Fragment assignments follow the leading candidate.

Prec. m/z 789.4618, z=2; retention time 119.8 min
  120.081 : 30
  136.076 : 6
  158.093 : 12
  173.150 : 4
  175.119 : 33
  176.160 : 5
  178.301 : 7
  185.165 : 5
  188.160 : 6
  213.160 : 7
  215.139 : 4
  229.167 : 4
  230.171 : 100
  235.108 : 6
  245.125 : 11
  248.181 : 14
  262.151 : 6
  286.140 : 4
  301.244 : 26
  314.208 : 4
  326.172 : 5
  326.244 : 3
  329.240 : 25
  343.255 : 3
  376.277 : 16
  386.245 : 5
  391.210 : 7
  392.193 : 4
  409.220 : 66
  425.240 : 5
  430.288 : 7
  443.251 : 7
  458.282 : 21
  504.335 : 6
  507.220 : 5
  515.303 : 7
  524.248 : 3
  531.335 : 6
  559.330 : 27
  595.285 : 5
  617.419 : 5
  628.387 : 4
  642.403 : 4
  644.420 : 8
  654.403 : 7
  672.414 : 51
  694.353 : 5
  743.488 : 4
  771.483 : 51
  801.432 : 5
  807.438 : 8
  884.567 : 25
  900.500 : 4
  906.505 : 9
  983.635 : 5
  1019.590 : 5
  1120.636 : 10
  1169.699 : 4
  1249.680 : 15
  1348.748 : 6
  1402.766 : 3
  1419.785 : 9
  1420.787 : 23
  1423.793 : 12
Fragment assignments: y1 at 175.119, y2 at 262.151, y3 at 409.220, y4 at 524.248, y5 at 595.285, y6 at 694.353, y7 at 807.438, y8 at 906.505, y9 at 1019.590, y10 at 1120.636, y11 at 1249.680, b1 at 329.240, b2 at 458.282, b3 at 559.330, b4 at 672.414, b5 at 771.483, b6 at 884.567, b7 at 983.635, b9 at 1169.699, y1-NH3 at 158.093, y2-NH3 at 245.125, y3-H2O at 391.210, y3-NH3 at 392.193, y4-NH3 at 507.220, b4-H2O at 654.403, a1 at 301.244, a2 at 430.288, a3 at 531.335, a4 at 644.420, a5 at 743.488, LV-CO internal at 185.165, LV internal at 213.160, TL internal at 215.139, FS internal at 235.108, VAD internal at 286.140, TLV internal at 314.208, LVL internal at 326.244, ETLV internal at 443.251, F immonium at 120.081, whole tag at 230.171
Proposed peptide: [+229.1629]-VETLVLVADFSR (high, 99%)
PTMs: a TMT 6/10/11-plex tag on the N-terminus; Elemental formula: C69[13C]4H121N16[15N]O21; Precursor error: +4.0 ppm; Explained intensity: 79%; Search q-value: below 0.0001; Protein: Inactive hydroxysteroid dehydrogenase-like protein 1 (Hsdl1, Q8BTX9); Protein's organism: Mus musculus; Observed mass: 1576.909 Da; Stretches of unproven order: none

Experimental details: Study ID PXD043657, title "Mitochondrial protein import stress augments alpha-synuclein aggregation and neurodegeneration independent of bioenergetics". The material is from Mus musculus. Recorded for this sample: material: spinal cord, Triton X-100 insoluble fraction; extract: 0.5% Triton X-100 insoluble fraction. Peptides were produced with trypsin as the protease. Spectra from Orbitrap Fusion Lumos.